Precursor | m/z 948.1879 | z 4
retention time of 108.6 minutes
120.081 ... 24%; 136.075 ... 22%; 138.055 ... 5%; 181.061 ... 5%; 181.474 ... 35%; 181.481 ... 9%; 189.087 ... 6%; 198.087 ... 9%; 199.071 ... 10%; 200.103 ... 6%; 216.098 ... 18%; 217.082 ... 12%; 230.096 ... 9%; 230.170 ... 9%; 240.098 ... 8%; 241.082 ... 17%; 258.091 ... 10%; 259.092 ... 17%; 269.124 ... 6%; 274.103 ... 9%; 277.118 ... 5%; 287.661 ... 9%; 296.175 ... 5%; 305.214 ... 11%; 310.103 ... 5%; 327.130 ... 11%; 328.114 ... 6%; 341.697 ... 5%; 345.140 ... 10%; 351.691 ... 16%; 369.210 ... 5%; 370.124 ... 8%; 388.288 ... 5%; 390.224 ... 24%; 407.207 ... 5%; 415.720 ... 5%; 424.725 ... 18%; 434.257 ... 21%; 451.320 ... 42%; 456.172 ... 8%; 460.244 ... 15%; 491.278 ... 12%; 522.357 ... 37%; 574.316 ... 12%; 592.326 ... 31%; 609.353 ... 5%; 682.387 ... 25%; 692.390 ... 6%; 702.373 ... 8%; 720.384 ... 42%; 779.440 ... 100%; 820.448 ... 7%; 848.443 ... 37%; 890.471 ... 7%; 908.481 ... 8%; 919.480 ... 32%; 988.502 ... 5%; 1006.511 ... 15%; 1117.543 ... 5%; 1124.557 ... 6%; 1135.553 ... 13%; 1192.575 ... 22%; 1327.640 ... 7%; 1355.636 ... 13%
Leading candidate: [+304.2071]-EGTQQASEGYFSQSQEEEFAQSEEPC[+57.0215]AK[+304.2071] - near certain, 99%
Modified residues: a TMTpro tag on the N-terminus, carbamidomethylation on C26 and a TMTpro tag on K28; Monoisotopic mass: 3788.7245 Da; Matched intensity: 79%; Backbone bonds with an ion: 16 of 27; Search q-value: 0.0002; Protein's organism: Mus musculus
Interpreted peaks: y1 at 451.320, y2 at 522.357, y3 at 682.387, y3++ at 341.697, y4 at 779.440, y4++ at 390.224, y5 at 908.481, y7 at 1124.557, b1 at 434.257, b2 at 491.278, b3 at 592.326, b4 at 720.384, b5 at 848.443, b6 at 919.480, b7 at 1006.511, b8 at 1135.553, b9 at 1192.575, b10 at 1355.636, y5-H2O at 890.471, b3-H2O at 574.316, b4-H2O at 702.373, b7-H2O at 988.502, b8-H2O at 1117.543, a4 at 692.390, a5 at 820.448, a10 at 1327.640, int(SE-CO) at 189.087, int(SQ-H2O) at 198.087, int(SE-H2O) at 199.071, int(QA) at 200.103, int(SQ) at 216.098, int(SE) at 217.082, int(PC[+57.0215]-CO) at 230.096, int(EE-H2O) at 241.082, int(PC[+57.0215]) at 258.091, int(EE) at 259.092, int(SEG) at 274.103, int(EF) at 277.118, int(SQE-H2O) at 327.130, int(SQE) at 345.140, immonium F at 120.081, immonium Y at 136.075, whole tag at 305.214

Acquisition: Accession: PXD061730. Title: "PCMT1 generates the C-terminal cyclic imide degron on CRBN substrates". Organisms in this study: Homo sapiens and Mus musculus. Sample details: run type: fraction series; material: hippocampus; tmt channels: wild type and Crbn knockout mice (4 each); fraction: 4. For digestion, trypsin was used. Note that the data were acquired on Orbitrap Eclipse with HCD fragmentation.